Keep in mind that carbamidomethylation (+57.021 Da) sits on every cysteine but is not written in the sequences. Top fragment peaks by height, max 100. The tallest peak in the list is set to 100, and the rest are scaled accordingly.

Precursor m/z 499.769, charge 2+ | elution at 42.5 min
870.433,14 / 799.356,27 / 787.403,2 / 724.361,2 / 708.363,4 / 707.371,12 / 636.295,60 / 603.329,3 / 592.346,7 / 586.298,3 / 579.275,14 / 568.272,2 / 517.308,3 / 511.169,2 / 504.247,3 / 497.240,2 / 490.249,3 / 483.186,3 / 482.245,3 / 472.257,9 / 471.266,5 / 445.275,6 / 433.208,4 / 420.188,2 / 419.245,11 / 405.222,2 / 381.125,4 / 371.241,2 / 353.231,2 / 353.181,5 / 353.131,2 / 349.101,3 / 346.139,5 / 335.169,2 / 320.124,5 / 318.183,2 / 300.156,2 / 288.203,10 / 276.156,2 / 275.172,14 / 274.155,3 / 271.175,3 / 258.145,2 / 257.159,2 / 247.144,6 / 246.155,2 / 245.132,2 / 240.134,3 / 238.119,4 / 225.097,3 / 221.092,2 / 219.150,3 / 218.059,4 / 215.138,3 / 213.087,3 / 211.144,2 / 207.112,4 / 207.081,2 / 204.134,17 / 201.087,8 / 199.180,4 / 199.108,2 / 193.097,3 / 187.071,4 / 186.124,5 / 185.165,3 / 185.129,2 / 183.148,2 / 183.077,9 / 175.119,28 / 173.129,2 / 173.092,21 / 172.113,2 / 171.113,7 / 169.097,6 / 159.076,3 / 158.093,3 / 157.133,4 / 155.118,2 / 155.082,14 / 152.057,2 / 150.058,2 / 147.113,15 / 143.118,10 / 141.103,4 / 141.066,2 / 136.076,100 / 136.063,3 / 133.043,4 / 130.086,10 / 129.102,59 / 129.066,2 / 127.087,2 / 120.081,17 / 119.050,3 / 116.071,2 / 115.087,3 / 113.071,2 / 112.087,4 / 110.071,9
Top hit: KYDFGLAGK [confident]
Modifications: none
Calculated monoisotopic mass: 997.5233 Da
Explained intensity: 41%
Cleavages seen: 7 of 8
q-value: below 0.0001
Protein's organism: Cupriavidus metallidurans
Residues the ladder does not order: G5-L6
Fragment assignments:
- F immonium, 120.081
- y1-H2O, 129.102
- y1-NH3, 130.086
- Y immonium, 136.076
- y1, 147.113
- y2-H2O, 186.124
- y2, 204.134
- y3-H2O, 257.159
- y3-NH3, 258.145
- b2-H2O, 274.155
- y3, 275.172
- int FGL, 318.183
- int DFG, 320.124
- int DFGL, 433.208
- y5, 445.275
- int YDFG, 483.186
- y6, 592.346
- y7, 707.371
- b6, 724.361
- y8, 870.433
Further peaks fit a co-eluting peptide: EAYGCMIR (2+), giving y1 175.119, b2 201.087, y2 288.203, y3 419.245, y4 579.275, y5 636.295, y6 799.356

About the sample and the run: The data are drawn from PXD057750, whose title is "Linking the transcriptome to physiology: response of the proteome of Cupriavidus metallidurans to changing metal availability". The biological material was derived from Cupriavidus metallidurans CH34. The sample: medium: Tris-buffered mineral salt medium with sodium gluconate. Digestion protease: trypsin. Acquired on Orbitrap Exploris 480 with HCD.